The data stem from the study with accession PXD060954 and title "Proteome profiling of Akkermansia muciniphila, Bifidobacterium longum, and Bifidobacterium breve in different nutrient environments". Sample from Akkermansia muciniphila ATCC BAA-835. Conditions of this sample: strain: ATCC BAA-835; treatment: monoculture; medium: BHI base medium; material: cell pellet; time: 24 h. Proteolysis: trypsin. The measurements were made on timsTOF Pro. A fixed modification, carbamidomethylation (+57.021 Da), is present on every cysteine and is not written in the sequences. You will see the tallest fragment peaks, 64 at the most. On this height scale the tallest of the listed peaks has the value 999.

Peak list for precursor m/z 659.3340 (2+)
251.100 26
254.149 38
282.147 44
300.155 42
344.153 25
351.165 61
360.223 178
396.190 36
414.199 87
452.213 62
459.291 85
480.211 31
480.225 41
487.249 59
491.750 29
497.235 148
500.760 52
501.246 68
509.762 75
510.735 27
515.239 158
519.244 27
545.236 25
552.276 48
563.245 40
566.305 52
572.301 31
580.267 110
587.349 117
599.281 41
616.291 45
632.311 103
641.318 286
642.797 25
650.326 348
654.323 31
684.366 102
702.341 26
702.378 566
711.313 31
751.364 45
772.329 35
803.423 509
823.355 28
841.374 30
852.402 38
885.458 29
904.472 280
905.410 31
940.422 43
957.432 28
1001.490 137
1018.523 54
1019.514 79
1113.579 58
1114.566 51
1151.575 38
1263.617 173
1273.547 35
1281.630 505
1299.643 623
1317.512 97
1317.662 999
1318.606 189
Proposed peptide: EGLNTTN[+0.9840]GAVGVGK (confidence 99%)
Elemental formula: C54H92N16O22 | Calculated monoisotopic mass: 1316.6572 Da | Explained intensity: 57% | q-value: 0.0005 | Species: Akkermansia muciniphila | Neutral mass: 1316.653 Da
Interpreted peaks:
282.15	b3-H2O
300.16	b3
360.22	y4
396.19	b4-H2O
414.20	b4
459.29	y5
487.25	a5
497.24	b5-H2O
500.76	y11-H2O^2+
501.25	y11-NH3^2+
509.76	y11^2+
515.24	b5
566.31	y12^2+
587.35	y7
616.29	b6
650.33	precursor-H2O^2+
702.38	y8
803.42	y9
841.37	b9-H2O
904.47	y10
940.42	b10-H2O
1001.49	y11-NH3
1018.52	y11
1113.58	y12-H2O
1114.57	y12-NH3
1317.66	precursor